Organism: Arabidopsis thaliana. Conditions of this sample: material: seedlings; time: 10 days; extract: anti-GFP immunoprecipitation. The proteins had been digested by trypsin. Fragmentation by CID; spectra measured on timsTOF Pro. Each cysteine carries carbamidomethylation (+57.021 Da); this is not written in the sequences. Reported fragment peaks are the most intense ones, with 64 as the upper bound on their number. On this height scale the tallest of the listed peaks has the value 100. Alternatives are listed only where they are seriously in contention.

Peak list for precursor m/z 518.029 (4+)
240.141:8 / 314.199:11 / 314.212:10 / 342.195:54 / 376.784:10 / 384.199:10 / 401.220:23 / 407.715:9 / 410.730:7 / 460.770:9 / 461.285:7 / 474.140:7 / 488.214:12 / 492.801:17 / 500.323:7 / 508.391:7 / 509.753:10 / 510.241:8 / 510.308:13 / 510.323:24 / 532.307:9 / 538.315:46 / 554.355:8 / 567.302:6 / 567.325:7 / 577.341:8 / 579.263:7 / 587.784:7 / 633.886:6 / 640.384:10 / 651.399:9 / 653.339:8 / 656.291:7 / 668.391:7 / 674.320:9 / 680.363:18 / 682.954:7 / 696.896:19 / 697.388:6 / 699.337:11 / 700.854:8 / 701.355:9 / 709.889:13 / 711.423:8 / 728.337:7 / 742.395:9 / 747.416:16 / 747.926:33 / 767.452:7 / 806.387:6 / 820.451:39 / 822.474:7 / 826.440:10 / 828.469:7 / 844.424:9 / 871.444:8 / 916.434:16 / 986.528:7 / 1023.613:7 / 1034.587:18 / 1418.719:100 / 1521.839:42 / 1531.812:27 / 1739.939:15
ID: NRAPVLGGLRTEAGEFPER
ID confidence: fairly high, 90%
Mods: none
Neutral mass: 2068.087 Da
Order not fixed by the main ion series: N1-A3, P4-V5, G7-A13, P17-R19
Ions assigned:
401.220 → y3
1418.719 → y13
1531.812 → y14
342.195 → b3
538.315 → b5
651.399 → b6
668.391 → b13^2+
696.896 → b14^2+
1521.839 → b15
384.199 → y3-17
916.434 → y8-18
587.784 → y10-17^2+
700.854 → y13-18^2+
701.355 → y13-17^2+
826.440 → b16-17^2+
314.199 → a3
510.323 → a5